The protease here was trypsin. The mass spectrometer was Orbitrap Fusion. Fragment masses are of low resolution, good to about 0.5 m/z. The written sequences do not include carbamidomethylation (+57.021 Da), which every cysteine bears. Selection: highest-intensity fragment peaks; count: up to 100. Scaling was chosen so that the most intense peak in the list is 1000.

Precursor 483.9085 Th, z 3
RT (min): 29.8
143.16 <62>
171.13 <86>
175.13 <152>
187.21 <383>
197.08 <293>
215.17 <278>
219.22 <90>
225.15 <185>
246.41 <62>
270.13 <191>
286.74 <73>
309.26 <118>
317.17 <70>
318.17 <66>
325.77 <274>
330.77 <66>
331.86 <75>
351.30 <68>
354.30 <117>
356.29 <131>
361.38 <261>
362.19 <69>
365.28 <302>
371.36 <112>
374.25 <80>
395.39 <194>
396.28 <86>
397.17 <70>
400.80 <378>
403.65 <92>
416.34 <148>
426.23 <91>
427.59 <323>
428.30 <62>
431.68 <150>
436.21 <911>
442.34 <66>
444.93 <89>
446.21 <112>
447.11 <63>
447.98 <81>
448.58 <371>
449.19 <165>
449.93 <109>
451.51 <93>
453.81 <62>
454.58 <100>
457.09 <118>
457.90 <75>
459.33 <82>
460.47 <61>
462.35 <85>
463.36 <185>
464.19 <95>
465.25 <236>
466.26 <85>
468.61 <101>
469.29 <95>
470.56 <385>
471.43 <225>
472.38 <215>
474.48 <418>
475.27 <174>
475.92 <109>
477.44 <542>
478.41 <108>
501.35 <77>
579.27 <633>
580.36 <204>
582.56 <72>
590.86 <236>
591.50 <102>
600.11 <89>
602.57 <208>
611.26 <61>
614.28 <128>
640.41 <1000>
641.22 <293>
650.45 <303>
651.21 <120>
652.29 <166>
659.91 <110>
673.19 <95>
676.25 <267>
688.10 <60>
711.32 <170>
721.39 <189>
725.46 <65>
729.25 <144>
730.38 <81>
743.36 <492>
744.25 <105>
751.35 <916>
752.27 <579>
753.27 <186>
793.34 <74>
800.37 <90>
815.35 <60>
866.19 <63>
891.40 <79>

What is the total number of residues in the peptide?
Length: 14 residues.

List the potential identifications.
GLVGCIEAADAM[+15.9949]VK
Certainty: 0.99

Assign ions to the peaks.
143.16 a2; 171.13 b2; 270.13 b3; 361.38 y7(2+); 365.28 b7(2+); 400.80 b8(2+); 436.21 b9(2+); 446.21 y4-H2O; 579.27 y5; 580.36 y5 isotope; 590.86 y11(2+); 640.41 y12(2+); 650.45 y6; 652.29 b13(2+); 721.39 y7; 729.25 b7; 730.38 b7 isotope; 800.37 b8

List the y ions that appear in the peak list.
y5, y6, y7, y11 and y12.

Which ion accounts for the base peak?
Peak m/z 640.41 -> y12(2+): the last 12 residues (VGCIEAADAMVK), charge 2+.

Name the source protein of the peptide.
Ethanolamine utilization protein EutM (pduA, A0A0U3FC86), residues 13 to 26.